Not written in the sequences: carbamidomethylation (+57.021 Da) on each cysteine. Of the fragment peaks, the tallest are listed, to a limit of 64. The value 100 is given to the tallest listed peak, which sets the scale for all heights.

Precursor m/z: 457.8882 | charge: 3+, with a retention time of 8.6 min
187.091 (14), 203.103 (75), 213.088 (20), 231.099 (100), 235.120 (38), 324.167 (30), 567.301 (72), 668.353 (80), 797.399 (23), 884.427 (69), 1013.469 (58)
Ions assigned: 324.167 y3 +PHA; 567.301 y5 +SR; 668.353 y6 +T; 797.399 y7 +E; 884.427 y8 +S; 1013.469 y9 +E; 203.103 TE-CO internal; 213.088 TE-H2O internal; 231.099 TE internal; 235.120 PH internal
Leading candidate: KTEESETSRPHA, very high
Molecular formula: C55H90N18O23 | Theoretical neutral mass: 1370.6426 Da | Error: +0.1 ppm | Share of listed intensity explained: 98% | Cleavages seen: 6 of 11 | Organism: Pseudomonas aeruginosa | Neutral mass: 1370.643 Da

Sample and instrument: Source species: Pseudomonas aeruginosa PAO1. Sample conditions: material: cells; medium: M9 minimal medium; time: 16 h (mid-log phase). Enzyme: trypsin. The instrument used was Q Exactive.